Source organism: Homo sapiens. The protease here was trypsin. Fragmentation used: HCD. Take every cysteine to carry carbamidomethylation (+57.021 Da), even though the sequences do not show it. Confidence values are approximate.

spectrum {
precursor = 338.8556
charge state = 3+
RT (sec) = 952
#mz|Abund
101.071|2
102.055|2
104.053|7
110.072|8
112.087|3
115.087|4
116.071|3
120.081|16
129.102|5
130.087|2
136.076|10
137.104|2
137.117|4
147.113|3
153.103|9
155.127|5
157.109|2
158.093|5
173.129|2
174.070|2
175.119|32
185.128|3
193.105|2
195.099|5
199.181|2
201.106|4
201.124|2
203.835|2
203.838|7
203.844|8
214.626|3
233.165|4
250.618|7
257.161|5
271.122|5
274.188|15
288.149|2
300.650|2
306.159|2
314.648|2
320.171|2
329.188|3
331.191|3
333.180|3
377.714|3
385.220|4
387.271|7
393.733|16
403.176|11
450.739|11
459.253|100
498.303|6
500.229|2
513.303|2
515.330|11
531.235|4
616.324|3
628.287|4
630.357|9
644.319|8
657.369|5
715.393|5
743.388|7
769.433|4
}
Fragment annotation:
| m/z | ion |
|---|---|
| 175.119 | y1 |
| 274.188 | y2 |
| 387.271 | y3 |
| 515.330 | y4 |
| 630.357 | y5 |
| 393.733 | y6++ |
| 459.253 | y7++ |
| 193.105 | b3++ |
| 500.229 | b4 |
| 250.618 | b4++ |
| 628.287 | b5 |
| 314.648 | b5++ |
| 157.109 | y1-H2O |
| 158.093 | y1-NH3 |
| 257.161 | y2-NH3 |
| 498.303 | y4-NH3 |
| 769.433 | y6-NH3 |
| 385.220 | y6-NH3++ |
| 450.739 | y7-NH3++ |
| 201.106 | a2 |
| 333.180 | prec-NH3+++ |
| 288.149 | MR internal |
| 403.176 | MRD internal |
| 531.235 | MRDQ internal |
| 101.071 | immonium Q |
| 104.053 | immonium M |
| 112.087 | immonium R-NH3 |
Potential peptides:
  PMRDQIVR | confident, 99%
Formula: C42H75N15O12S | Monoisotopic mass: 1013.5440 Da | Mass error: +0.9 ppm | From protein: Ras-related protein Rap-2c (RAP2C, Q9Y3L5) | Position in protein: 95-102 | Neutral mass: 1013.545 Da | Order taken from the database: none